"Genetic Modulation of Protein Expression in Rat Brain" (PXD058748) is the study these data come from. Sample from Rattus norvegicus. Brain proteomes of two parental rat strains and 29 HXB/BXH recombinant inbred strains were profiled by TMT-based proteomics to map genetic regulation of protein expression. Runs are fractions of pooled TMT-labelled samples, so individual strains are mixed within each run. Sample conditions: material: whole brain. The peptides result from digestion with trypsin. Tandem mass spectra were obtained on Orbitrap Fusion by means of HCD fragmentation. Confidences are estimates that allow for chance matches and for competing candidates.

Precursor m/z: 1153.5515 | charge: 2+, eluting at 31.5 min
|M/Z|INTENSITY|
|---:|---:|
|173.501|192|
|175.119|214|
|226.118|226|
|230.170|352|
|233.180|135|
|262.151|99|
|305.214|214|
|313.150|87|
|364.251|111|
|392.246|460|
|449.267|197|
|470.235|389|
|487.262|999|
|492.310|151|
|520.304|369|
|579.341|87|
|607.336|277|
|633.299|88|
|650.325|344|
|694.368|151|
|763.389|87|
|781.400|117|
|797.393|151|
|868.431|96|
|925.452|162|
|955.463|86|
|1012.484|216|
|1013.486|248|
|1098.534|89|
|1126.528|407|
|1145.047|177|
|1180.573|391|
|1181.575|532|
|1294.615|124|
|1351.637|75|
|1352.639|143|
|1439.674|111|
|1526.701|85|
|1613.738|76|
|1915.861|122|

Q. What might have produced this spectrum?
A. [+304.2071]-SGASSSSSGNPASQFYPQSR - confident, 99%

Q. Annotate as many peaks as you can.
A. 175.119: y(1) | 226.118: PQ internal | 262.151: y(2) | 305.214: whole tag | 313.150: PQS internal | 364.251: a(1) | 392.246: b(1) | 449.267: b(2) | 470.235: y(4)-NH3 | 487.262: y(4) | 492.310: a(3) | 520.304: b(3) | 579.341: a(4) | 607.336: b(4) | 633.299: y(5)-NH3 | 650.325: y(5) | 694.368: b(5) | 763.389: b(6)-H2O | 781.400: b(6) | 797.393: y(6) | 868.431: b(7) | 925.452: y(7) | 955.463: b(8) | 1012.484: b(9) | 1013.486: b(9) M+1 | 1098.534: a(10) | 1126.528: b(10) | 1145.047: precursor-NH3++ | 1180.573: y(10) | 1181.575: y(10) M+1 | 1294.615: b(12) | 1351.637: y(12)

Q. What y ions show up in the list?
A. y1, y2, y4, y5, y6, y7, y10 and y12.